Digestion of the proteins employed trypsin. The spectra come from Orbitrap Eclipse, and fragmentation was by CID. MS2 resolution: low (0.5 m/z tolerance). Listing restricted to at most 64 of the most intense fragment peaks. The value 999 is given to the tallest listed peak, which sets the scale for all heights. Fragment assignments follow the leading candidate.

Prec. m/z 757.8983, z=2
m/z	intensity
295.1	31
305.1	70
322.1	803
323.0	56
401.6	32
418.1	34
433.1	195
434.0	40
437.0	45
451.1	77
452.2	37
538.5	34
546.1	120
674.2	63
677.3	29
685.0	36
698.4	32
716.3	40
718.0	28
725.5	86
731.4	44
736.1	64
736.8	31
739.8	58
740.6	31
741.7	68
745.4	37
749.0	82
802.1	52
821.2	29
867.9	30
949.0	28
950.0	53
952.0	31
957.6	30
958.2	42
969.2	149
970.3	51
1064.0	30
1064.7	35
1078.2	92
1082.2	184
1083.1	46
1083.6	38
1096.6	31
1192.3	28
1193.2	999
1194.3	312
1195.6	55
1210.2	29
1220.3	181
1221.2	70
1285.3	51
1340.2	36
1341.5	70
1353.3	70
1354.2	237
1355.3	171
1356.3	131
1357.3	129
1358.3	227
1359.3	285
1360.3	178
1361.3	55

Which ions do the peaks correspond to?
- 1193.2: b8
- 322.1: y2
- 1194.3: b8 13C
- 433.1: b1
- 1082.2: y9
- 969.2: y8
- 546.1: b2
- 1078.2: b7
- 749.0: precursor-H2O 2+
- 674.2: b4
- 802.1: b5
- 970.3: y8 13C
- 1083.1: y9 13C
- 437.0: y3
- 434.0: b1 13C

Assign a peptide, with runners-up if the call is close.
[+304.2071]-QIGAQFEDFR (99%)

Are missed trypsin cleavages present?
There are none.

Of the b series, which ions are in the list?
b1, b2, b4, b5, b7 and b8.

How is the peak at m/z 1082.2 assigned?
m/z 1082.2 is due to y9, that is, the last 9 residues (IGAQFEDFR), charge 1+.

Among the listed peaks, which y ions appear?
y2, y3, y8 and y9.